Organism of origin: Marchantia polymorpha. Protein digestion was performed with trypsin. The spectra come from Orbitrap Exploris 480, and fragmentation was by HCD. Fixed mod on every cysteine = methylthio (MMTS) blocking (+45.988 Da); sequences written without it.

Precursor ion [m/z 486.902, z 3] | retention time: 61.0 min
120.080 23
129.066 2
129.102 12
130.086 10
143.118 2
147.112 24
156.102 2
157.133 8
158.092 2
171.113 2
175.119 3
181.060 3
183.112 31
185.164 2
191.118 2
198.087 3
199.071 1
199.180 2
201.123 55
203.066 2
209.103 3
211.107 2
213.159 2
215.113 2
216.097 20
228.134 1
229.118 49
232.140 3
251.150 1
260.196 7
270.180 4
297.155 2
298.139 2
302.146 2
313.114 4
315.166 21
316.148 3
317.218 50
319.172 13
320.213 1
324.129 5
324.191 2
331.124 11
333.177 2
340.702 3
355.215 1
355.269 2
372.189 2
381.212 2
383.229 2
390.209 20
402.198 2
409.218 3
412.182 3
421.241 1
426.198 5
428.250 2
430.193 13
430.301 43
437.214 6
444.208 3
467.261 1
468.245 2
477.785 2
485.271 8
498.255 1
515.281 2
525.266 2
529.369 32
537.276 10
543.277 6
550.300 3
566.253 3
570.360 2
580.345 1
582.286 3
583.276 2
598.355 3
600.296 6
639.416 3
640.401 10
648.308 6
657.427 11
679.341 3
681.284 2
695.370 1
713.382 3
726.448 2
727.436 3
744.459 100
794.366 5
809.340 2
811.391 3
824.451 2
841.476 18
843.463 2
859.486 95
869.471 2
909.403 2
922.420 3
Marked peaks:
120.080  Imm-F
158.092  y1-NH3
175.119  y1
198.087  internal ASG-H2O
201.123  a2
211.107  b2-H2O
215.113  y2-NH3
216.097  internal ASG
229.118  b2
232.140  y2
302.146  y3-NH3
319.172  y3
324.129  internal DAH
390.209  y4
409.218  a4
437.214  b4
537.276  y5
550.300  b5
648.308  y6-NH3
679.341  b6
794.366  b7
909.403  y8
922.420  b8
Proposed peptides:
* LDAHLEDQFASGR (prob. 0.99)
PTMs: none
Calculated monoisotopic mass: 1457.6899 Da
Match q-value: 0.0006
Source protein: 40S ribosomal protein S8 (AXG93_4343s1180, A0A176VVF4)
Order not fixed by the main ion series: L1-D2, A3-H4
Probable second peptide in the scan: LDSQVIGLK (2+), giving y1 147.112, y2 260.196, b3 316.148, y3 317.218, y4 430.301, b4 444.208, y5 529.369, b5 543.277, y6 657.427, b7 713.382, y7 744.459, y8 859.486